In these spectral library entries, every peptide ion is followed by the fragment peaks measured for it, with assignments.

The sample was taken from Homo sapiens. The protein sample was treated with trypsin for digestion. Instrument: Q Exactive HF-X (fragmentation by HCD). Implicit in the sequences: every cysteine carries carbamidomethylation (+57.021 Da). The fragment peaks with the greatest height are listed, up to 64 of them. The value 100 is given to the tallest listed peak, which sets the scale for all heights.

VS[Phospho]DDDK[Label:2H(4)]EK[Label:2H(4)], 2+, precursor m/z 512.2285
[213.053, 3%]|[230.146, 2%]|[244.163, 3%]|[248.156, 2%]|[262.171, 4%] [y2-H2O]|[270.188, 2%]|[280.181, 4%] [y2]|[283.164, 3%]|[288.199, 3%]|[300.188, 6%]
[318.198, 3%]|[321.681, 3%] [y5²⁺]|[328.079, 3%]|[341.169, 4%]|[356.175, 5%]|[372.642, 2%] [b6²⁺]|[382.162, 2%]|[394.291, 1%] [y3-H2O]|[396.652, 2%]|[398.703, 1%]
[404.702, 2%]|[405.167, 3%]|[412.301, 7%] [y3]|[413.709, 7%] [y7-H3PO4²⁺]|[414.265, 4%]|[415.250, 2%]|[418.698, 6%]|[427.199, 7%]|[427.703, 40%]|[440.257, 3%]
[442.746, 2%]|[443.107, 3%]|[447.696, 4%]|[453.693, 9%] [y7-H2O²⁺]|[453.756, 2%]|[454.240, 2%]|[454.733, 5%]|[462.770, 7%]|[463.241, 26%] [prec-H3PO4²⁺]|[502.680, 4%]
[526.325, 2%]|[527.328, 7%] [y4]|[538.173, 2%]|[539.207, 2%]|[557.215, 3%]|[575.232, 2%]|[641.352, 2%]|[642.356, 9%] [y5]|[676.281, 2%]|[686.257, 6%]
[703.258, 2%]|[704.269, 10%]|[722.277, 4%]|[757.371, 3%]|[775.342, 2%] [b7-H3PO4]|[808.378, 2%]|[809.378, 5%]|[824.389, 2%]|[825.398, 3%]|[826.407, 7%] [y7-H3PO4]
[835.390, 4%]|[836.390, 18%]|[853.394, 18%]|[854.399, 100%]
Confidence: secure, 99%

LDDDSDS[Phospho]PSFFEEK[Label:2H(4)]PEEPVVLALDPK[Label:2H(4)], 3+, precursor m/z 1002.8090
[201.124, 16%] [a2]|[203.067, 4%] [int. DS]|[227.104, 6%] [int. PE]|[229.119, 19%] [b2]|[230.181, 11%] [y2-H2O]|[231.061, 8%] [int. DD]|[244.160, 11%]|[247.185, 10%]|[248.191, 100%] [y2]|[277.119, 4%] [int. FE]
[300.362, 4%]|[318.095, 4%] [int. DDS]|[344.146, 13%] [b3]|[346.090, 8%] [int. DDD]|[356.146, 12%] [int. PEE]|[363.220, 6%] [y3]|[406.162, 4%] [int. FEE]|[415.108, 5%]|[433.122, 6%] [int. DDDS]|[459.173, 11%] [b4]
[528.194, 4%] [b5-H2O]|[546.203, 4%] [b5]|[547.341, 10%] [y5]|[655.880, 9%] [y12²⁺]|[660.425, 9%] [y6]|[661.233, 6%] [b6]|[708.430, 9%]|[712.245, 4%]|[721.942, 8%] [y13²⁺]|[730.254, 8%] [b7-H3PO4]
[737.311, 4%] [int. PSFFEE]|[759.490, 7%] [y7]|[850.980, 6%] [y15²⁺]|[869.440, 7%]|[924.516, 12%] [y16²⁺]|[925.503, 4%]|[955.619, 28%] [y9]|[998.052, 6%] [y17²⁺]|[998.569, 4%]|[1041.566, 5%] [y18²⁺]
[1043.389, 6%]|[1061.405, 7%] [b10-H3PO4]|[1063.573, 18%]|[1084.657, 6%] [y10]|[1089.584, 6%]|[1090.095, 30%] [y19²⁺]|[1124.634, 6%]|[1125.114, 9%]|[1174.085, 4%]|[1182.120, 14%] [y21-H3PO4²⁺]
[1195.685, 6%] [y11-H2O]|[1213.720, 5%]|[1225.635, 8%] [y22-H3PO4²⁺]|[1274.615, 6%] [y22²⁺]|[1283.667, 4%]|[1309.756, 5%]|[1310.755, 62%] [y12]|[1340.681, 6%]|[1341.159, 4%]|[1399.159, 4%]
[1442.882, 4%] [y13]|[1453.788, 4%]|[1600.838, 5%]|[1932.008, 7%]
Confidence: secure, 99%

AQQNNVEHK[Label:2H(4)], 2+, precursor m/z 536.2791
[200.104, 95%] [b2]|[202.980, 8%]|[240.098, 11%]|[249.100, 9%] [int. EH-H2O]|[267.110, 14%] [int. EH]|[270.187, 33%] [y2-H2O]|[288.197, 74%] [y2]|[315.189, 8%]|[328.162, 14%] [b3]|[340.127, 6%]
[357.153, 7%] [int. QNN]|[399.230, 26%] [y3-H2O]|[411.200, 8%]|[413.167, 8%]|[417.241, 33%] [y3]|[427.725, 17%] [y7-H2O²⁺]|[428.218, 30%] [y7-NH3²⁺]|[431.917, 10%]|[432.245, 9%]|[437.584, 13%]
[437.724, 14%]|[437.919, 20%]|[438.252, 16%]|[438.906, 6%]|[439.257, 52%]|[443.586, 8%]|[443.921, 8%]|[448.263, 14%]|[471.234, 10%]|[475.224, 9%]
[477.238, 7%]|[482.751, 7%]|[483.239, 12%]|[483.736, 14%]|[487.748, 11%]|[488.247, 45%]|[491.755, 27%] [y8-H2O²⁺]|[492.248, 49%] [y8-NH3²⁺]|[510.248, 13%]|[516.310, 17%] [y4]
[518.761, 23%]|[563.329, 24%]|[567.253, 13%]|[585.266, 7%]|[594.266, 8%]|[613.326, 8%] [y5-NH3]|[630.354, 27%] [y5]|[677.299, 6%]|[704.315, 7%]|[705.293, 13%]
[722.329, 14%]|[723.308, 12%]|[727.372, 18%] [y6-NH3]|[743.393, 7%]|[744.394, 63%] [y6]|[836.421, 6%]|[837.418, 20%]|[838.407, 15%]|[854.438, 39%] [y7-H2O]|[855.431, 100%] [y7-NH3]
[871.453, 11%]|[872.454, 81%] [y7]|[966.465, 7%]|[983.490, 16%] [y8-NH3]
Confidence: secure, 99%

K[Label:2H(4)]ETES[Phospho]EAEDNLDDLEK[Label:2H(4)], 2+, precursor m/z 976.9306
[244.160, 11%] [b2-H2O]|[262.170, 12%] [b2]|[280.181, 7%] [y2]|[349.238, 2%]|[363.219, 3%] [b3]|[393.265, 9%] [y3]|[492.257, 4%] [b4]|[508.295, 10%] [y4]|[561.285, 3%] [b5-H3PO4]|[591.278, 4%]
[623.320, 8%] [y5]|[690.327, 5%] [b6-H3PO4]|[736.406, 2%] [y6]|[761.368, 4%] [b7-H3PO4]|[797.366, 3%] [y14-H3PO4²⁺]|[850.449, 11%] [y7]|[855.330, 2%]|[859.344, 2%] [b7]|[878.862, 2%]|[890.399, 5%] [b8-H3PO4]
[905.425, 2%]|[909.922, 2%]|[910.423, 3%]|[911.094, 5%]|[911.405, 6%]|[911.751, 2%]|[918.449, 3%]|[918.938, 14%]|[927.445, 20%]|[927.940, 100%] [prec-H3PO4²⁺]
[936.939, 3%]|[944.070, 3%]|[944.405, 3%]|[965.475, 9%] [y8]|[967.447, 2%]|[967.919, 5%] [prec-H2O²⁺]|[988.392, 3%] [b8]|[1005.431, 7%] [b9-H3PO4]|[1094.517, 8%] [y9]|[1103.418, 3%] [b9]
[1119.473, 2%] [b10-H3PO4]|[1165.555, 12%] [y10]|[1217.446, 2%] [b10]|[1232.553, 3%] [b11-H3PO4]|[1276.586, 2%] [y11-H2O]|[1294.598, 5%] [y11]|[1295.580, 3%]|[1330.554, 2%] [b11]|[1347.589, 6%] [b12-H3PO4]|[1363.624, 9%] [y12-H3PO4]
[1364.609, 4%]|[1444.590, 2%] [y12-NH3]|[1445.565, 4%] [b12]|[1461.603, 4%] [y12]|[1462.616, 10%] [b13-H3PO4]|[1492.639, 4%]|[1560.582, 3%] [b13]|[1575.709, 4%] [b14-H3PO4]|[1593.710, 9%] [y14-H3PO4]|[1595.696, 2%]
[1691.670, 2%] [y14]|[1704.749, 7%] [b15-H3PO4]|[1722.762, 5%] [y15-H3PO4]|[1802.724, 2%] [b15]
Confidence: secure, 99%

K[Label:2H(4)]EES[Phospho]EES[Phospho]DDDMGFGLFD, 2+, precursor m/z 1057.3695
[205.098, 14%] [int. GF]|[233.166, 14%] [int. LF-CO]|[261.161, 9%] [int. LF]|[262.120, 18%] [int. GFG]|[273.160, 8%]|[281.114, 100%] [y2]|[300.342, 7%]|[318.183, 15%] [int. FGL]|[347.208, 11%]|[375.205, 8%] [int. GFGL]
[419.125, 7%] [int. DDMG]|[494.281, 7%]|[508.358, 5%]|[582.187, 15%]|[589.282, 8%] [b5-H3PO4]|[609.403, 9%]|[660.755, 8%]|[700.733, 7%]|[709.734, 15%] [b12-H3PO4²⁺]|[718.326, 9%] [b6-H3PO4]
[722.487, 4%]|[725.781, 5%]|[734.279, 5%]|[750.229, 4%] [b12-NH3²⁺]|[753.790, 12%]|[762.793, 25%]|[774.274, 5%]|[802.786, 8%]|[811.783, 20%] [b14-H3PO4²⁺]|[816.298, 6%] [b6]
[819.339, 7%]|[902.360, 5%]|[1000.358, 5%] [b8-H3PO4]|[1115.384, 5%] [b9-H3PO4]|[1132.406, 8%]|[1133.428, 5%]|[1136.627, 6%]|[1212.381, 6%]|[1213.366, 5%] [b9]|[1230.407, 14%] [b10-H3PO4]
[1234.592, 5%]|[1249.725, 11%]|[1263.468, 17%]|[1302.480, 6%]|[1320.487, 13%]|[1328.380, 10%] [b10]|[1343.442, 6%]|[1361.436, 12%] [b11-H3PO4]|[1364.751, 11%]|[1400.466, 6%]
[1418.455, 16%] [b12-H3PO4]|[1435.786, 15%]|[1449.544, 7%]|[1459.432, 6%] [b11]|[1467.553, 16%]|[1506.574, 6%]|[1516.447, 16%] [b12]|[1524.589, 15%]|[1525.573, 8%]|[1565.531, 11%] [b13-H3PO4]
[1622.560, 17%] [b14-H3PO4]|[1637.657, 15%]|[1720.543, 5%] [b14]|[1735.636, 10%] [b15-H3PO4]
Confidence: secure, 99%